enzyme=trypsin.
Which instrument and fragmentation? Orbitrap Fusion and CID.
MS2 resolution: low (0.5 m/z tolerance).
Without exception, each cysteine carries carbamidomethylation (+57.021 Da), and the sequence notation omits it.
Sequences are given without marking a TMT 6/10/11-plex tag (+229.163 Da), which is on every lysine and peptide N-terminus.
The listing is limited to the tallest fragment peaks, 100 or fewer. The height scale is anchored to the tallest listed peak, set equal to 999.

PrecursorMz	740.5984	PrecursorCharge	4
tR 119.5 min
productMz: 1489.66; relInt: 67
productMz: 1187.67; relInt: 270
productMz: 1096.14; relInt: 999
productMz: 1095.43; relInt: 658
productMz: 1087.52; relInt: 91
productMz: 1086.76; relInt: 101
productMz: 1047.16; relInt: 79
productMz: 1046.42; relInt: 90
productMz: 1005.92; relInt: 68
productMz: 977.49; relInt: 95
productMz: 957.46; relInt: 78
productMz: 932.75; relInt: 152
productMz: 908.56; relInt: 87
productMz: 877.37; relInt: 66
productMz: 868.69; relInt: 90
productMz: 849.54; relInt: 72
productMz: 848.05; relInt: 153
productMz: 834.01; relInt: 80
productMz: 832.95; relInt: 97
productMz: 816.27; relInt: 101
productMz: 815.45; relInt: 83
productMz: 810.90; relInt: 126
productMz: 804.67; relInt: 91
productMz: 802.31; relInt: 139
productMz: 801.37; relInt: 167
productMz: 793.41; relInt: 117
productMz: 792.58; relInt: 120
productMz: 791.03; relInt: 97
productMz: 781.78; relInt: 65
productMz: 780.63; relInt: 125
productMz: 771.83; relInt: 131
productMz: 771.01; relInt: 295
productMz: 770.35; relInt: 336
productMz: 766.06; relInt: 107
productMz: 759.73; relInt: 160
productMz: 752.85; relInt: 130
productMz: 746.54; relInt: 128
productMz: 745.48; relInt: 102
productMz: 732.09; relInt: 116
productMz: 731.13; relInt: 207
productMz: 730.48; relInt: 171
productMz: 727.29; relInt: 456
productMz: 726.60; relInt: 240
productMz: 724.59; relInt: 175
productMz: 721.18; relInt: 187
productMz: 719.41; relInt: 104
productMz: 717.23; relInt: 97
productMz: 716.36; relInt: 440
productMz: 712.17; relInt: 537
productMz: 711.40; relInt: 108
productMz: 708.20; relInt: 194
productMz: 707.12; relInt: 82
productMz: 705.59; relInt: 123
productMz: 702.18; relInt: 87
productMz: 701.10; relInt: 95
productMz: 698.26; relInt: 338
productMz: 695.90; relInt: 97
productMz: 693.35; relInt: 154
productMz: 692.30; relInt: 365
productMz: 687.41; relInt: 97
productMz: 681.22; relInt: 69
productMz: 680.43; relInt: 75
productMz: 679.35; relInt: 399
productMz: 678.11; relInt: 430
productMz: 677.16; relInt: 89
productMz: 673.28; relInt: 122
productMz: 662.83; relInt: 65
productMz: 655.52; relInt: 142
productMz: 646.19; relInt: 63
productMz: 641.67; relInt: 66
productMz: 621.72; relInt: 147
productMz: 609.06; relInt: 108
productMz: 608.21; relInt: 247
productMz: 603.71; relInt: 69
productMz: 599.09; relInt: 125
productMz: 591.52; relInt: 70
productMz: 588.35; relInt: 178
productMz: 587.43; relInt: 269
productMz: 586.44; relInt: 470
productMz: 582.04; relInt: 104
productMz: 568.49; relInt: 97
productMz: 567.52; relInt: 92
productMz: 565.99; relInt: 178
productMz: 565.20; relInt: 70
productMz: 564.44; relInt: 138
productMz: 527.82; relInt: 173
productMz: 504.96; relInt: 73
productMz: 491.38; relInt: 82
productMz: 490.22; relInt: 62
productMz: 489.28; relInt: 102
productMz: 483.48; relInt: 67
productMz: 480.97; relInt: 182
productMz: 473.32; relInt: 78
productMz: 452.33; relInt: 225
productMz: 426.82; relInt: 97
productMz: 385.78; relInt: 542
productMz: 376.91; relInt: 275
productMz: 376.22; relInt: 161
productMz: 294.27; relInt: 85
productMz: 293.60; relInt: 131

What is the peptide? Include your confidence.
QDEMDES[Phospho]DDDLDDKPSPIK - firm, 99%

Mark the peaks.
376.22 is y1, 385.78 is y5^2+, 473.32 is b2, 489.28 is y2, 568.49 is y3-18, 586.44 is y3, 673.28 is y4, 716.36 is prec-98^4+, 745.48 is b10^2+, 752.85 is b11-98^2+, 770.35 is y5, 908.56 is y12^2+, 977.49 is b6, 1046.42 is b7-98 or b14-98^2+, 1095.43 is b14^2+, 1187.67 is b16^2+, 1489.66 is b10

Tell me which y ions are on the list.
y1, y2, y3, y4, y5 and y12.

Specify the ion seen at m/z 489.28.
For m/z 489.28, the assignment is y2: the last 2 residues (IK), charge 1+.

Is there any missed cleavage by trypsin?
No, none.